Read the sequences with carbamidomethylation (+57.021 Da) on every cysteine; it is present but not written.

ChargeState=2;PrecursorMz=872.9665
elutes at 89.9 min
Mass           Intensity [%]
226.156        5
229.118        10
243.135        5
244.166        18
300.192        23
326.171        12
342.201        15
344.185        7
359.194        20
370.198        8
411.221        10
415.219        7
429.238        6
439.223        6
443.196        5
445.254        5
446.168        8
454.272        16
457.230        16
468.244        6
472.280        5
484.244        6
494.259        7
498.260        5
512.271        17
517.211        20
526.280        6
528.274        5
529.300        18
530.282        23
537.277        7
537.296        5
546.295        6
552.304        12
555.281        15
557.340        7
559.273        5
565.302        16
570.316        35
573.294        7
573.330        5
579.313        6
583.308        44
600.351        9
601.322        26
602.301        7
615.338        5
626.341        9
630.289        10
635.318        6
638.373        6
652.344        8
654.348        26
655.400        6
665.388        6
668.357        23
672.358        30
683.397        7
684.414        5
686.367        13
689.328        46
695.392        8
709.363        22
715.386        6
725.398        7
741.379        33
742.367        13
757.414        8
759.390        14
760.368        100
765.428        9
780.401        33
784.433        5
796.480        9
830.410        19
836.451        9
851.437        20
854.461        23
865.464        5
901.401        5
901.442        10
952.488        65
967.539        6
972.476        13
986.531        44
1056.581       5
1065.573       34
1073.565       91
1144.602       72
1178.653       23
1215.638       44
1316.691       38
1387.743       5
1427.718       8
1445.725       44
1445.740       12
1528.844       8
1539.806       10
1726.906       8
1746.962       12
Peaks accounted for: {"244.17": "y2 +PK", "359.19": "y3 +D", "472.28": "y4 +I", "529.30": "y5 +G", "689.33": "y6 +C", "760.37": "y7 +A", "986.53": "y9 +LI", "1073.57": "y10 +S", "537.30": "y10^2", "1144.60": "y11 +A", "1215.64": "y12 +A", "1316.69": "y13 +T", "1445.73": "y14 +E", "300.19": "b3 +SVL", "429.24": "b4 +E", "530.28": "b5 +T", "601.32": "b6 +A", "672.36": "b7 +A", "759.39": "b8 +S", "1056.58": "b11 +LIA", "226.16": "y2-18", "454.27": "y4-18", "742.37": "y7-18", "528.27": "y10-18^2", "1427.72": "y14-18", "411.22": "b4-18", "512.27": "b5-18", "583.31": "b6-18", "654.35": "b7-18", "741.38": "b8-18", "854.46": "b9-18", "967.54": "b10-18", "573.33": "a6", "229.12": "int. ID", "243.14": "int. LE", "326.17": "int. IDP", "342.20": "int. VLE", "344.19": "int. LET", "415.22": "int. LETA"}
ID: SVLETAASLIACGIDPK
Confidence in the match: very high, 99%
Next best: n/a
Chemical formula: C75H129N19O26S | Calculated mass: 1743.9077 Da | Explained intensity: 57% | Bonds covered: 12 of 16 | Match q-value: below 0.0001 | Neutral mass: 1743.918 Da | Stretches of unproven order: S1-L3, P16-K17

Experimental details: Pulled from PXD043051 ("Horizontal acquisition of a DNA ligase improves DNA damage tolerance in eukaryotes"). Origin (species): Adineta vaga. Recorded for this sample: material: whole animal soluble protein extract. The digesting enzyme was trypsin. Source instrument: timsTOF Pro.